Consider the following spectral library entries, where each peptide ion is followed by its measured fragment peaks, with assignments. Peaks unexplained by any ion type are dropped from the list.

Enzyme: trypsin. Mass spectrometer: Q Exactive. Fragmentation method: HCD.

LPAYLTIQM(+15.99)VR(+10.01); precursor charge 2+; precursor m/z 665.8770
(101.0717 295) [imm(Q)]
(136.0760 999) [imm(Y)]
(183.1493 633) [a2]
(185.1281 755) [y1]
(211.1438 691) [b2]
(282.1816 413) [b3]
(332.1613 674) [internal PAY]
(417.2508 407) [a4]
(445.2401 142) [b4]
(559.2874 380) [y4]
(608.3738 124) [y5-CH4SO]
(609.3303 283) [y10++]
(672.3734 121) [y5]
(709.4209 628) [y6-CH4SO]
(773.4172 572) [y6]
(886.4943 444) [y7]
(985.5615 438) [y8-CH4SO]
(1049.5564 378) [y8]
(1056.6028 466) [y9-CH4SO]
(1120.5950 175) [y9]
Confidence: 0.99